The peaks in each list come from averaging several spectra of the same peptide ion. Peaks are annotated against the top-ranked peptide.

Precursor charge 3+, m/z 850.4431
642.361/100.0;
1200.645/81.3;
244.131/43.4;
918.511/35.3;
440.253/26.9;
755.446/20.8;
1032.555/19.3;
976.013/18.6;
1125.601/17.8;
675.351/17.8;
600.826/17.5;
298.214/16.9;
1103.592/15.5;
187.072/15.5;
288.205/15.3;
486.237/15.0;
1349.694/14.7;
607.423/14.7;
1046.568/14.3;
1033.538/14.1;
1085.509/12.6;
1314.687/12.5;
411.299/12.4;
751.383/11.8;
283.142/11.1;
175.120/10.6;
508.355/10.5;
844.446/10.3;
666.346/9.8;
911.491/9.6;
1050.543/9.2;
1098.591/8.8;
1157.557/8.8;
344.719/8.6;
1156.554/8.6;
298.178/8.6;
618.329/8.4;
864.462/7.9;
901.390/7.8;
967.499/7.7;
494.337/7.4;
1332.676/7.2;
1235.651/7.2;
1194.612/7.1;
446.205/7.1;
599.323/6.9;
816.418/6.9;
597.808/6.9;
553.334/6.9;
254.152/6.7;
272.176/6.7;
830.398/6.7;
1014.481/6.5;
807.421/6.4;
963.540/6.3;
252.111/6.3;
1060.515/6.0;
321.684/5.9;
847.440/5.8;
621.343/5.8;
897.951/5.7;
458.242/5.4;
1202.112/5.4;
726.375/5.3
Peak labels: y(5) 642.361 | y(10) 1200.645 | y(7) 918.511 | y(6) 755.446 | y(17)(2+) 1032.555 | y(16)(2+) 976.013 | y(18)(2+) 1125.601 | b(11)(2+) 675.351 | y(10)(2+) 600.826 | y(9) 1103.592 | b(2) 187.072 | y(2) 288.205 | b(4) 486.237 | b(11) 1349.694 | y(8) 1046.568 | y(11) 1314.687 | int. PGQ 283.142 | y(1) 175.120 | precursor-18(3+) 844.446 | b(11)-18(2+) 666.346 | y(15)(2+) 911.491 | b(9) 1098.591 | b(10)(2+) 618.329 | y(16)-17(2+) 967.499 | b(11)-17 1332.676 | b(10) 1235.651 | int. PGQY 446.205 | b(5) 599.323 | b(14)(2+) 816.418 | int. HN 252.111 | y(5)(2+) 321.684 | y(14)(2+) 847.440 | b(15)(2+) 897.951 | a(4) 458.242 | y(12)(2+) 726.375
Peptide matches:
1) EGIWIEKLEHNPGQYIPQELR | secure
Modifications: none
Explained intensity: 65%
Backbone bonds with an ion: 16 of 20
Source protein: Fumarate hydratase class I, anaerobic (fumB, P14407)
Residues: 331-351

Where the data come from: The specimen is from Escherichia coli. How were the ions fragmented? By HCD.